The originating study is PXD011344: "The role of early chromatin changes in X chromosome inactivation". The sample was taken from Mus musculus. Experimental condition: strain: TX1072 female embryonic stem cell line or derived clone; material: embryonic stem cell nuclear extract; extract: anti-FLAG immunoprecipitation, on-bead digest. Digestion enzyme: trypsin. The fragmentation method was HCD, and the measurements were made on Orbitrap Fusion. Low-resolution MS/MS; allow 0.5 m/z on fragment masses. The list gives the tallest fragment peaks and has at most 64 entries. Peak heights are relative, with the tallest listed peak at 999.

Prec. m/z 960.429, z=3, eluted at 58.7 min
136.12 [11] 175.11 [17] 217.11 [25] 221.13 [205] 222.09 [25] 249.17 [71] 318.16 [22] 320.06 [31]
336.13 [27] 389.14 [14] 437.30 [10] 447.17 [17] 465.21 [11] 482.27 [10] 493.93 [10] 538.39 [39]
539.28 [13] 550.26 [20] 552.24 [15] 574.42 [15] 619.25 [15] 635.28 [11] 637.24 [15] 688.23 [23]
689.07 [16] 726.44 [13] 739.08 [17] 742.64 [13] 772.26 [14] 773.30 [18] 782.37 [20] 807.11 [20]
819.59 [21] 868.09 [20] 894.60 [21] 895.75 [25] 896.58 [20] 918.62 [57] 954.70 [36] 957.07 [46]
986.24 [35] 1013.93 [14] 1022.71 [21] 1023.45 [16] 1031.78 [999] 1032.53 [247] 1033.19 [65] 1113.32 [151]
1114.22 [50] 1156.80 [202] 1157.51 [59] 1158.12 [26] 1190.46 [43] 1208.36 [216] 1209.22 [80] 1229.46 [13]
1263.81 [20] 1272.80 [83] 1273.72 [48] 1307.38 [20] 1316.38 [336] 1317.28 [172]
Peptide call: TFSECSYPETEEEAEALPGRDSLYR, 99%
Monoisotopic mass: 2878.2603 Da
Intensity explained: 64%
Bonds covered: 8 of 24
Protein's organism: Mus musculus
Observed mass: 2878.265 Da
Marked peaks: y4 (538.39); y16^2 (918.62); y18^2 (1031.78); y18^3 (688.23); y19^2 (1113.32); y20^2 (1156.80); y21^2 (1208.36); y22^2 (1272.80); y23^2 (1316.38); b2 (249.17); b3 (336.13); y2-18 (320.06); y18-18^2 (1022.71); b3-18 (318.16); a2 (221.13); prec-18^3 (954.70); y4 isotope (539.28)